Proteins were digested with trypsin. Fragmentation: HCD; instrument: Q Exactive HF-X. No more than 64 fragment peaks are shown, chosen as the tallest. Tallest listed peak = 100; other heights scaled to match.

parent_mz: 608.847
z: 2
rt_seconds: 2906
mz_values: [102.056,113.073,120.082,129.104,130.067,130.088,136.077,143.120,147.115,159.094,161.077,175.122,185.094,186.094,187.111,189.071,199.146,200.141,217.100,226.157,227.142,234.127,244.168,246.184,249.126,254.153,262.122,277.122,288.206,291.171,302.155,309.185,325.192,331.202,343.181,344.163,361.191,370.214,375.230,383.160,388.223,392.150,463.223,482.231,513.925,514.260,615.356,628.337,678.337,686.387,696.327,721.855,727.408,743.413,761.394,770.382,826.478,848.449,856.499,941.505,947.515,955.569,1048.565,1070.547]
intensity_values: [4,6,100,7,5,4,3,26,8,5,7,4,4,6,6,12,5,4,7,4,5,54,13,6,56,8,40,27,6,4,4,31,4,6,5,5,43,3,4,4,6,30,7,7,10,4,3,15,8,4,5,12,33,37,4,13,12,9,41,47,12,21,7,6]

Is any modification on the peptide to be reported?
The answer is no.

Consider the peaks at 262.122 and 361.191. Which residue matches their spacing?
Observed difference: 99.069. Matching residue: valine (V). Residue mass: 99.068.

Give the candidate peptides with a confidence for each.
1. NFVLGANIGSPK 99%

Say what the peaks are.
147.12 y1
244.17 y2
331.20 y3
388.22 y4
615.36 y6
686.39 y7
743.41 y8
856.50 y9
955.57 y10
262.12 b2
361.19 b3
129.10 y1-H2O
130.09 y1-NH3
226.16 y2-H2O
227.14 y2-NH3
370.21 y4-H2O
343.18 b3-H2O
344.16 b3-NH3
234.13 a2
185.09 internal SP
120.08 immonium F

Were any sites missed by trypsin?
None were missed.

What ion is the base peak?
m/z 120.082 is immonium F: the immonium ion of phenylalanine.

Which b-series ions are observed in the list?
b2 and b3.

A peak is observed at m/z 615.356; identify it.
Peak at m/z 615.356, assigned y6: the last 6 residues (NIGSPK), charge 1+.